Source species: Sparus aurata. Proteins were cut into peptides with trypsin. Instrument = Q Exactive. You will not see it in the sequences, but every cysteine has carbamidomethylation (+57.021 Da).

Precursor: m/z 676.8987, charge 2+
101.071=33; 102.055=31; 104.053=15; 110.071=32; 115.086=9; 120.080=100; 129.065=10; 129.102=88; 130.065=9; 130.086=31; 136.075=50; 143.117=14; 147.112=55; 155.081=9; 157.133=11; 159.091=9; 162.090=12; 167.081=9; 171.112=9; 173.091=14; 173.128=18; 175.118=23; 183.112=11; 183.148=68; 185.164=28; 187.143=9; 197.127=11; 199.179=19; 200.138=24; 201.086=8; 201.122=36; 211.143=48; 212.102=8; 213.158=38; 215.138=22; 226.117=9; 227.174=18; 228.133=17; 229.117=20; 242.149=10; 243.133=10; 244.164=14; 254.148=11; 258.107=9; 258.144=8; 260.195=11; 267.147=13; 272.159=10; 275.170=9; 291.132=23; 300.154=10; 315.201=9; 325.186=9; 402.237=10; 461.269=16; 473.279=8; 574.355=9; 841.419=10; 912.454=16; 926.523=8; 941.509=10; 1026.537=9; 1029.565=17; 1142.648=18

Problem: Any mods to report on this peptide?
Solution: No.

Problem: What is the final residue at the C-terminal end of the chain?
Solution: K, lysine.

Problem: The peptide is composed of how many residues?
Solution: It has 12 residues.

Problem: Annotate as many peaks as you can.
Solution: y1-H2O = 129.102, y1-NH3 = 130.086, y1 = 147.112, a2 = 183.148, b2 = 211.143, y2 = 260.195, y4 = 461.269, y5 = 574.355, y9 = 1029.565, y10 = 1142.648

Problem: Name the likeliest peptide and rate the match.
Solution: PLLNNNLINSLK - almost certain

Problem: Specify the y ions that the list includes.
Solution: y1, y2, y4, y5, y9 and y10.

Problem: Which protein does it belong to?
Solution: Plakophilin 1b (PKP1, A0A671YUV4), residues 685 to 696.

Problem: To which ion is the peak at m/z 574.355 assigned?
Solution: Assignment for m/z 574.355: y5, i.e. the last 5 residues (INSLK), charge 1+.